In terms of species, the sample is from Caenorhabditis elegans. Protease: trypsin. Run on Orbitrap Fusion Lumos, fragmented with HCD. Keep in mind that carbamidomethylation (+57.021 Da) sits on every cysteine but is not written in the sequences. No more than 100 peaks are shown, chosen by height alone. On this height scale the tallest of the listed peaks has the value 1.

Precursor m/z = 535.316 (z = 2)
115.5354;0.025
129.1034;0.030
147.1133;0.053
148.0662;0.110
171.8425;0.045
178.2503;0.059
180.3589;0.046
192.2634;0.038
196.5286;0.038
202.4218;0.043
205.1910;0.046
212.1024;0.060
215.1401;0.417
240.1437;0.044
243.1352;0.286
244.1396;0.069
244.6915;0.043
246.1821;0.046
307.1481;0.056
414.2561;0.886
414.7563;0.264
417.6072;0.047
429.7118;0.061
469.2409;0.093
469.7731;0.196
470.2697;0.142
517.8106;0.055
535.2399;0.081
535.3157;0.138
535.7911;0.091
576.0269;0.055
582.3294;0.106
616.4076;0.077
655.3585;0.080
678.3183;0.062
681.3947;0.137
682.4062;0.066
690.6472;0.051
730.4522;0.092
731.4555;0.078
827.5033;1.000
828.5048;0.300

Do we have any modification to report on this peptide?
No.

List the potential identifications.
IEPNKEIVK, probability 99%

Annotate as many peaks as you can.
* 827.5033 = y7
* 414.2561 = y7²⁺
* 215.1401 = a2
* 828.5048 = y7 13C
* 243.1352 = b2
* 414.7563 = y7²⁺ 13C
* 469.7731 = y8-H2O²⁺
* 535.3157 = precursor²⁺
* 681.3947 = PNKEIV internal
* 582.3294 = b5
* 469.2409 = EPNK internal
* 730.4522 = y6
* 731.4555 = y6 13C
* 616.4076 = y5
* 244.1396 = b2 13C
* 212.1024 = PN internal
* 147.1133 = y1
* 246.1821 = y2
* 129.1034 = y1-H2O

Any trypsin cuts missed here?
1 missed, following K5.

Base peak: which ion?
Assignment for m/z 827.5033: y7, i.e. the last 7 residues (PNKEIVK), charge 1+.